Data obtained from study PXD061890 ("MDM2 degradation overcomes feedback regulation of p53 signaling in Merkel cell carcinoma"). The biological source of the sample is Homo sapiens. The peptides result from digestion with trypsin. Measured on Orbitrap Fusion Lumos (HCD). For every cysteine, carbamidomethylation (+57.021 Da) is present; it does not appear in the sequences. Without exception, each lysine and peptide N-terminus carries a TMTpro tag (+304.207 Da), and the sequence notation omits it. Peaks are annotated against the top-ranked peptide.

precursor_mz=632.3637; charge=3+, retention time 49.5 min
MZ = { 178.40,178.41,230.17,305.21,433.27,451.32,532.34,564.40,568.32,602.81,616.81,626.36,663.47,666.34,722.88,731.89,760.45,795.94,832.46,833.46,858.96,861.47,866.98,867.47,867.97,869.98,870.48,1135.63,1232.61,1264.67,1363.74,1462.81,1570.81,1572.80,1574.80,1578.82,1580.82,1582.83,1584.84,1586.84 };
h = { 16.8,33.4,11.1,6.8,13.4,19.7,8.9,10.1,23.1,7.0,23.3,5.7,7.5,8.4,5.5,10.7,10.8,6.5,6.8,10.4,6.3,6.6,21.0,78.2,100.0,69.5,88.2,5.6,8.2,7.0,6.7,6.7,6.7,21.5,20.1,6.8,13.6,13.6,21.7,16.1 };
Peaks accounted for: 451.32 (y1 +K), 564.40 (y2 +I), 663.47 (y3 +V), 1135.63 (y7), 568.32 (y7++), 1264.67 (y8 +E), 1363.74 (y9 +V), 1462.81 (y10 +V), 433.27 (b1 +Q), 532.34 (b2 +V), 760.45 (b4 +VE), 1232.61 (b8), 626.36 (p-H2O+++), 305.21 (intact tag)
Plausible peptides:
1) QVVESAYEVIK with a sodium ion in place of a proton (+21.982 Da) (unlocalised): 0.90
Species: Homo sapiens
Precursor neutral mass: 1894.069 Da